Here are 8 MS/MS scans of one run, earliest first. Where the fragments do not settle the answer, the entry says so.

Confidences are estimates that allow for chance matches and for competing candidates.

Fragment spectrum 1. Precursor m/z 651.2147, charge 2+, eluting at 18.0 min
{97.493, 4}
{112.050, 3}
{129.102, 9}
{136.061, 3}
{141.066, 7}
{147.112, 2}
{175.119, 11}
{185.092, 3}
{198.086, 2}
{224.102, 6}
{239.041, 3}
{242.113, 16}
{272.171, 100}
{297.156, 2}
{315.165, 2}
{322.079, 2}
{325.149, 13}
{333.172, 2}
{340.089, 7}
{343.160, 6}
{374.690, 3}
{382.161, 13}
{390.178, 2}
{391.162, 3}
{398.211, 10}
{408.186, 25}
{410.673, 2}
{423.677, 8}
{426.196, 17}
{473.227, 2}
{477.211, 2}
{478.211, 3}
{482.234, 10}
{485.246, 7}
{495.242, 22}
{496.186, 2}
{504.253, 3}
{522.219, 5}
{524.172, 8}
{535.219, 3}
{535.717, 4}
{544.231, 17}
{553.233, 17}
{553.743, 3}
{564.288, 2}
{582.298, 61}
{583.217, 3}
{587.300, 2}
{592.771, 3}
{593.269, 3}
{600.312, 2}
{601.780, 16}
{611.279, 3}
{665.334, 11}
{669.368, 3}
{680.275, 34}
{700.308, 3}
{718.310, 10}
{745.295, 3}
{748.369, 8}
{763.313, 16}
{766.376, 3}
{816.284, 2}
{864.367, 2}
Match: S[Phospho]ATTT[Phospho]PSGS[Phospho]PR
Probability: 98%
Error: +0.7 ppm
Backbone bonds with an ion: 7 of 10
Ions assigned:
b2-H3PO4: 141.07
y1: 175.12
internal PS: 185.09
b2: 239.04
b3-H3PO4: 242.11
y2: 272.17
b3-H2O: 322.08
b3: 340.09
b4-H3PO4: 343.16
y7-H3PO4^2: 382.16
y4-H3PO4: 398.21
y5-H3PO4: 485.25
y4: 496.19
b5-H3PO4: 524.17
y6-H3PO4: 582.30
y5: 583.22
y6: 680.28
y7-H3PO4: 763.31
y8-H3PO4: 864.37

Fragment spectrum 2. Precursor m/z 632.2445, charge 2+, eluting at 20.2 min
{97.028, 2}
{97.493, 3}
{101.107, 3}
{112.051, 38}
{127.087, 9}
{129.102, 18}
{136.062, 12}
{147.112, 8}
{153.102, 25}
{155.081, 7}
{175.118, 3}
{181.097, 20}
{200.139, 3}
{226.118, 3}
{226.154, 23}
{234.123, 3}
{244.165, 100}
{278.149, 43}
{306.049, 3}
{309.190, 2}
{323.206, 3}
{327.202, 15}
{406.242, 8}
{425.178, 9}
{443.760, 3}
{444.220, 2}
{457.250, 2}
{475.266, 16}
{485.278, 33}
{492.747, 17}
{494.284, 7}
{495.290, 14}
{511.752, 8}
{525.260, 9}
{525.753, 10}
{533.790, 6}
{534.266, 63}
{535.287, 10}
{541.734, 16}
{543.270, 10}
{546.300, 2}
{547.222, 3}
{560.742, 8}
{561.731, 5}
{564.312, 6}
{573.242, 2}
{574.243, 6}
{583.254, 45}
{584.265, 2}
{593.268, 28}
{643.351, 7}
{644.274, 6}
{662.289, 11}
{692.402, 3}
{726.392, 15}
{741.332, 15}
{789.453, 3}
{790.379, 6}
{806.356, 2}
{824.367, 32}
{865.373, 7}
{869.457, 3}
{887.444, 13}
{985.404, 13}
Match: T[Phospho]PPKS[Phospho]PAT[Phospho]PK
Probability: 99%
Error: -0.5 ppm
Backbone bonds with an ion: 6 of 9
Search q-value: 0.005
Ions assigned:
immonium K: 101.11
y1-H2O: 129.10
y1: 147.11
b2-H3PO4: 181.10
y2-H2O: 226.15
y2: 244.17
b3-H3PO4: 278.15
internal PPK: 323.21
y3-H3PO4: 327.20
b4-H3PO4: 406.24
y3: 425.18
y8-H3PO4^2: 444.22
y9-H3PO4^2: 492.75
y5-H3PO4: 495.29
y9^2: 541.73
b5-H3PO4: 573.24
precursor-H3PO4^2: 583.25
y5: 593.27
y6-H3PO4: 662.29
b7-H3PO4: 741.33
y7-H3PO4: 790.38
y8: 985.40

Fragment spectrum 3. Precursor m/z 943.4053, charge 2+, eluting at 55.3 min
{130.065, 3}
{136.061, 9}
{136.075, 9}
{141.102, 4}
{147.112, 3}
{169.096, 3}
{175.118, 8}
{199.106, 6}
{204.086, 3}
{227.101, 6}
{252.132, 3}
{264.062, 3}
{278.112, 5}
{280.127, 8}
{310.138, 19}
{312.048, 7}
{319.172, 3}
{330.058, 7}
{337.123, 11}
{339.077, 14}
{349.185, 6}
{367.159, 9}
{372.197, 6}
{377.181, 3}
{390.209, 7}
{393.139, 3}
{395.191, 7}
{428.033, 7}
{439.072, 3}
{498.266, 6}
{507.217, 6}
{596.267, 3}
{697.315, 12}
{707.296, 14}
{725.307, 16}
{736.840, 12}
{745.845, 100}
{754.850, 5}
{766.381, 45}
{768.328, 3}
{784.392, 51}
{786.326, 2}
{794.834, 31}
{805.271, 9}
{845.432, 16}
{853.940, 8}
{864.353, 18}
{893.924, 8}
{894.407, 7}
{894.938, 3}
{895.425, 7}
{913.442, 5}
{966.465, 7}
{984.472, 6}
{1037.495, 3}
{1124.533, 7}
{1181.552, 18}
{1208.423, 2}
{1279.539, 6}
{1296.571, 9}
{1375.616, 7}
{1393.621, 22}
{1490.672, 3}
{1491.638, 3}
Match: EPAPPN[Deamidated]GS[Phospho]AAEPPAEAGSR
Probability: 90%
Error: +3.7 ppm
Backbone bonds with an ion: 10 of 18
Ions assigned:
internal PA-CO: 141.10
internal PA: 169.10
y1: 175.12
a2: 199.11
b2: 227.10
b3-H2O: 280.13
internal PPN[Deamidated]: 310.14
y3: 319.17
internal PPN[Deamidated]G: 367.16
y4-H2O: 372.20
b4-H2O: 377.18
y4: 390.21
b4: 395.19
y15-H3PO4^2: 697.32
y16-H3PO4^2: 745.85
y8-H2O: 766.38
y8: 784.39
y16-NH3^2: 786.33
y16^2: 794.83
precursor-H3PO4^2: 894.41
y9-H2O: 895.43
y9: 913.44
y10-H2O: 966.47
y10: 984.47
y11-H2O: 1037.50
y12-H3PO4: 1124.53
y13-H3PO4: 1181.55
y13: 1279.54
y14-H3PO4: 1296.57
y15-H3PO4: 1393.62
y16-H3PO4: 1490.67

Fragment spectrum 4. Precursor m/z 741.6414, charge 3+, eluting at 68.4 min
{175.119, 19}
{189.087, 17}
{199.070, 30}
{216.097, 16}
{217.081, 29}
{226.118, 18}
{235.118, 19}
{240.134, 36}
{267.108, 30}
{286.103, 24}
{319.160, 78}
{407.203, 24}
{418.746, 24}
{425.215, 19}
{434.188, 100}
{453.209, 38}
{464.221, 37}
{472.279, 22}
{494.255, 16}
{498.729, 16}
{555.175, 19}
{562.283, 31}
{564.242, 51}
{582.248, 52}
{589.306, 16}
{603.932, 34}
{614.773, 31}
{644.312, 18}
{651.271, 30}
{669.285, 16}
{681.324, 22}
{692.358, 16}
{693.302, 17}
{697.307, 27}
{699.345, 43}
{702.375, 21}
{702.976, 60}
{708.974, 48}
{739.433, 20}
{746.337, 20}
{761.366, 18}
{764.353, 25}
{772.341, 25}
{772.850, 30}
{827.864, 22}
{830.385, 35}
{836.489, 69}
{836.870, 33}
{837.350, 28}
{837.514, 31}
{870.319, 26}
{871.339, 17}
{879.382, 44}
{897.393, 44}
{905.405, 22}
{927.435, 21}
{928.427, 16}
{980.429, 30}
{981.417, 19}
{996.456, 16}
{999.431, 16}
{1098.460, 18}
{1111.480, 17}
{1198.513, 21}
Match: ESVHESIDTMS[Phospho]PMHKN[Deamidated]GDK
Probability: 90%
Error: +0.1 ppm
Backbone bonds with an ion: 11 of 18
Ions assigned:
a2: 189.09
b2-H2O: 199.07
b2: 217.08
internal HE: 267.11
y3: 319.16
a4: 425.22
y4: 434.19
b4: 453.21
y8^2: 464.22
internal PMHK: 494.26
y9-H3PO4^2: 498.73
y5: 562.28
b5-H2O: 564.24
b5: 582.25
y11-H3PO4^2: 614.77
b6-H2O: 651.27
b6: 669.29
y6: 699.35
b7-H2O: 764.35
y14-H3PO4^2: 772.34
y14-H3PO4^2+i: 772.85
y7: 830.39
y15-H3PO4^2: 836.87
b8-H2O: 879.38
b8: 897.39
y16-H3PO4^2: 905.41
y8: 927.44
b9-H2O: 980.43
y9-H3PO4: 996.46
b10-H2O: 1111.48
b11-H3PO4: 1198.51

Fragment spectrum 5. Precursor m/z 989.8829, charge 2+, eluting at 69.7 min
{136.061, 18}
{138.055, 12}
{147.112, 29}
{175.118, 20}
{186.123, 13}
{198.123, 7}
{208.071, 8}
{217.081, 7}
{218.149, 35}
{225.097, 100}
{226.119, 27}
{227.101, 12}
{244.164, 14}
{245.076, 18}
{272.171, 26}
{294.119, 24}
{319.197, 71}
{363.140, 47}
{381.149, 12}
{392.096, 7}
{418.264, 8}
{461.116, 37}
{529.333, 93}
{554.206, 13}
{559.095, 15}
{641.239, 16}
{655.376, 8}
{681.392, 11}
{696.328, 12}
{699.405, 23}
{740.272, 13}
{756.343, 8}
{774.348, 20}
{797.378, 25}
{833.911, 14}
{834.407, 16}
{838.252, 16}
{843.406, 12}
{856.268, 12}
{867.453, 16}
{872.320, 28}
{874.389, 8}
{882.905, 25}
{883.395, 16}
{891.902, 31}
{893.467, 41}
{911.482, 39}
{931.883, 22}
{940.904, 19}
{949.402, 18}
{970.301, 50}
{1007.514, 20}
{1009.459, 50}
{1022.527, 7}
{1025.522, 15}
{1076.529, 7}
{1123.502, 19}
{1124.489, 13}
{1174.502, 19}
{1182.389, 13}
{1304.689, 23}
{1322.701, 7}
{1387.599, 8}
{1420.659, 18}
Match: SHS[Phospho]S[Phospho]PSLNPDTS[Phospho]PITAK
Probability: 98%
Error: -0.5 ppm
Backbone bonds with an ion: 11 of 16
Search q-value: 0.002
Ions assigned:
y1: 147.11
internal DT: 217.08
y2: 218.15
b2: 225.10
b3-H3PO4: 294.12
y3: 319.20
b3: 392.10
b4-H3PO4: 461.12
y5: 529.33
b4: 559.10
y6: 696.33
y7-H3PO4: 699.41
y7: 797.38
b7-H2O: 838.25
b7: 856.27
b8-H3PO4: 872.32
y9-H3PO4: 911.48
b8: 970.30
y9: 1009.46
y10-H3PO4: 1025.52
y10: 1123.50
b10: 1182.39
y13-H3PO4: 1322.70
y13: 1420.66

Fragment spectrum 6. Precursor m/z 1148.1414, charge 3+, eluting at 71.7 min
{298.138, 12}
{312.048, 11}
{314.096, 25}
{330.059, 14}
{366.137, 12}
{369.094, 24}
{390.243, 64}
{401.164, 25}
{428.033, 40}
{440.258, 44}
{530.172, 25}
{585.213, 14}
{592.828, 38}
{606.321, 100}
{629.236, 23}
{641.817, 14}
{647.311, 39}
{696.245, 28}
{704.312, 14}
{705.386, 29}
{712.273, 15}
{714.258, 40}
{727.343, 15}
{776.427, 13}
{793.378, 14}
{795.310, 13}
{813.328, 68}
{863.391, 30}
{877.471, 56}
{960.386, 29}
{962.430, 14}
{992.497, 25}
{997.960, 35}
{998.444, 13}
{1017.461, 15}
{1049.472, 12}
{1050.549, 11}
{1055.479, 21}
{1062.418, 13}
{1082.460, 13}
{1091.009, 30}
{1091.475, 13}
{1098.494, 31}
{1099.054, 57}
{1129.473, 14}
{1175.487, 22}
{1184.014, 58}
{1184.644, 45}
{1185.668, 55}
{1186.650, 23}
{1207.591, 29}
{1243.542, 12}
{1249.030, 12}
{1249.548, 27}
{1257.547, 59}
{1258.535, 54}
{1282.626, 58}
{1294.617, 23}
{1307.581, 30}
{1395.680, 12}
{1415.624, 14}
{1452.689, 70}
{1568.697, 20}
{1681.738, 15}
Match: T[Phospho]TSEDSEVFGEADANQNN[Deamidated]GTSSQDTAVTDSKR
Probability: 80%
Other candidates: T[Phospho]TSEDSEVFGEADANQN[Deamidated]NGTSSQDTAVTDSKR (confidence 5%)
Ions assigned, assuming the first:
y3: 390.24
b4-H3PO4: 401.16
y5: 606.32
y6: 705.39
y7: 776.43
y8: 877.47
y18^2: 962.43
y9: 992.50
y19^2: 997.96
y20^2: 1055.48
y21-NH3^2: 1082.46
y23-NH3^2: 1175.49
y23^2: 1184.01
y11: 1207.59
y24-NH3^2: 1249.03
y24^2: 1257.55
y12: 1294.62
y13: 1395.68
y14: 1452.69
y16: 1681.74

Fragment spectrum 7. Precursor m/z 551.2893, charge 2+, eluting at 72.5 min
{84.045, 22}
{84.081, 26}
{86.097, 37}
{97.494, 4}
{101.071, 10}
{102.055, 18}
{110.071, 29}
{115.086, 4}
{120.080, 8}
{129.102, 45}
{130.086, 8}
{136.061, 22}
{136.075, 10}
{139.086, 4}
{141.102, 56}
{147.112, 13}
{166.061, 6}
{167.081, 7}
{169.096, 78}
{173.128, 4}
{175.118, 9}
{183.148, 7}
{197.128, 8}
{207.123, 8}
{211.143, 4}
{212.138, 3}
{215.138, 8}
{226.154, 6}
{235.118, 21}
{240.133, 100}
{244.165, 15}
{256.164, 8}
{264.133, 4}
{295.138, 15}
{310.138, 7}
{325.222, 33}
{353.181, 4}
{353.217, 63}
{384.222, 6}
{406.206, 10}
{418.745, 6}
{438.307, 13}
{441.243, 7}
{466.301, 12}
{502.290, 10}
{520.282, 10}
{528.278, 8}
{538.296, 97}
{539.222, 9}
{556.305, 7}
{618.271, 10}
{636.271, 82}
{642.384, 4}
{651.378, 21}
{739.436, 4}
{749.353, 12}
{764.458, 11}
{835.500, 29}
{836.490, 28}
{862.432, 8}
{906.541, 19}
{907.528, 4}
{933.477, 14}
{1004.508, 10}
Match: PAALLPGAS[Phospho]PK
Probability: 99%
Error: +0.8 ppm
Backbone bonds with an ion: 8 of 10
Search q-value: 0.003
Ions assigned:
immonium K-NH3: 84.08
immonium L/I: 86.10
y1-H2O: 129.10
y1-NH3: 130.09
a2: 141.10
y1: 147.11
b2: 169.10
internal LP-CO: 183.15
internal LP: 211.14
a3: 212.14
y2-H2O: 226.15
b3: 240.13
y2: 244.17
internal AAL: 256.16
a4: 325.22
b4: 353.22
y4-H3PO4: 384.22
a5: 438.31
y5-H3PO4: 441.24
b5: 466.30
y6-H3PO4: 538.30
y5: 539.22
y6-H2O: 618.27
y6: 636.27
y7-H3PO4: 651.38
y7: 749.35
y8-H3PO4: 764.46
y9-H3PO4: 835.50
y8: 862.43
y10-H3PO4: 906.54
y9: 933.48
y10: 1004.51

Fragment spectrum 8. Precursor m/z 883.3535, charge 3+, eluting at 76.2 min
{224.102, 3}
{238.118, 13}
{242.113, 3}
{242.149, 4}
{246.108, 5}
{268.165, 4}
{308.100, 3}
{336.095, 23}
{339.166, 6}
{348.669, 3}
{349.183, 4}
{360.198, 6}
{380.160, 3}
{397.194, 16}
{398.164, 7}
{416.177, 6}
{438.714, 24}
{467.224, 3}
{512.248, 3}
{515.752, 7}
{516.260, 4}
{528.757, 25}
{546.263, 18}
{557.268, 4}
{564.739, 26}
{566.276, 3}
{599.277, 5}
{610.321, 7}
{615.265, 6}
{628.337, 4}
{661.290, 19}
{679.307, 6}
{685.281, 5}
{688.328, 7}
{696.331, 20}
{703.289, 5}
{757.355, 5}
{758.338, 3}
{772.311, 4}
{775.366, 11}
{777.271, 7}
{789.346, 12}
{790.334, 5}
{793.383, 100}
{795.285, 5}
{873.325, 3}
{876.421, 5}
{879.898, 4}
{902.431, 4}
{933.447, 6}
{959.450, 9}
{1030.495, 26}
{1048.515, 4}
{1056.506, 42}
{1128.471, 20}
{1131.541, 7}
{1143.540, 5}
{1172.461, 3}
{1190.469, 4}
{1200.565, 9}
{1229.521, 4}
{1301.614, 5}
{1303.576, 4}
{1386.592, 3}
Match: SGTST[Phospho]PTT[Phospho]PGSTAITPGT[Phospho]PPSYSSR
Probability: 40%
Other candidates: SGTS[Phospho]TPTT[Phospho]PGSTAITPGT[Phospho]PPSYSSR (confidence 20%); SGTST[Phospho]PT[Phospho]TPGSTAITPGT[Phospho]PPSYSSR (confidence 10%); SGTS[Phospho]TPT[Phospho]TPGSTAITPGT[Phospho]PPSYSSR (confidence 5%)
Ions assigned, assuming the first:
internal PGS-H2O: 224.10
internal PGS: 242.11
b3: 246.11
internal T[Phospho]PG: 336.10
y6^2: 348.67
y3: 349.18
y7^2: 397.19
b5-H3PO4: 416.18
y8-H3PO4^2: 438.71
y9-H3PO4^2: 467.22
y4: 512.25
y10-H3PO4^2: 515.75
y10^2: 564.74
y11-H3PO4^2: 566.28
y5: 599.28
y11^2: 615.27
y6-NH3: 679.31
y6: 696.33
y7-H2O: 775.37
y7: 793.38
b8-H3PO4: 795.29
y8-H3PO4: 876.42
y9-H3PO4: 933.45
y10-H3PO4: 1030.50
y10: 1128.47
y11-H3PO4: 1131.54
y11: 1229.52

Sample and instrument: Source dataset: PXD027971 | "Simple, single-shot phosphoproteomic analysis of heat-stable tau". Organisms in this study: Macaca mulatta and Rattus norvegicus. The enzyme used for digestion was trypsin. Acquisition was done on Q Exactive.